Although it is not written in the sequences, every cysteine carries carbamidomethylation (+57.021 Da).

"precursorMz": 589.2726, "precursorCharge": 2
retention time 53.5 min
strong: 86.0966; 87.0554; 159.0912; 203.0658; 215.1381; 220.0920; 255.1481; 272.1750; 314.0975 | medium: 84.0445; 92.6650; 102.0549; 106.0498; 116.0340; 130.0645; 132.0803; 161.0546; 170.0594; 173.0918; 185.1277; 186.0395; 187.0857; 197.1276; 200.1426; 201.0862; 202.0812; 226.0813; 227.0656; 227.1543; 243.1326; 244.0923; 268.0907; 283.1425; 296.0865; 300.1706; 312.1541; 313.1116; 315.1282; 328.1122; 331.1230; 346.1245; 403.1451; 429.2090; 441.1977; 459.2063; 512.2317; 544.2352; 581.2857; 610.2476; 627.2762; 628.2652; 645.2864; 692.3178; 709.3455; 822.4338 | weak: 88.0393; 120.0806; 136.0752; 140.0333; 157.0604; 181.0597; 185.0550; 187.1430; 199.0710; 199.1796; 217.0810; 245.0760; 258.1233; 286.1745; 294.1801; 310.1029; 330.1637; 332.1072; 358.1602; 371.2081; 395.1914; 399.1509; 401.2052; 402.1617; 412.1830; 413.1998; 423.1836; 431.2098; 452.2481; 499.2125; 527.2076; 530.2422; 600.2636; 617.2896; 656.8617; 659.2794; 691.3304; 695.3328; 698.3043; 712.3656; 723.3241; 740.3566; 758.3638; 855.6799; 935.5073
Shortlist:
1. WIEDTIAENS	99%
Chemical formula: C51H76N12O20 | Matched intensity: 49% | Bond coverage: 7 of 9 | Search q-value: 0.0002 | Neutral mass: 1176.531 Da
Ion assignments: imm. E-18 (84.0445), imm. L/I (86.0966), imm. N (87.0554), y_1-18 (88.0393), imm. E (102.0549), y_1 (106.0498), imm. W (159.0912), y_2-18 (202.0812), y_2-17 (203.0658), y_2 (220.0920), a_2 (272.1750), internal-TIA (286.1745), b_2 (300.1706), internal-DTI-18 (312.1541), internal-AEN (315.1282), internal-EDT-18 (328.1122), internal-DTI (330.1637), y_3-18 (331.1230), y_3-17 (332.1072), internal-EDT (346.1245), internal-IED (358.1602), y_4-18 (402.1617), y_4-17 (403.1451), b_3 (429.2090), internal-IEDT (459.2063), b_4 (544.2352), a_5 (617.2896), b_5-18 (627.2762), b_5 (645.2864), b_6-18 (740.3566), b_6 (758.3638)

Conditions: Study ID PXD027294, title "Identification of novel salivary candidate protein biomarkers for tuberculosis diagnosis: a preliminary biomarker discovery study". Sample: Homo sapiens. Sample conditions: material: saliva. Cleavage enzyme: trypsin. Mass spectrometer: Q Exactive. Fragmentation method: HCD.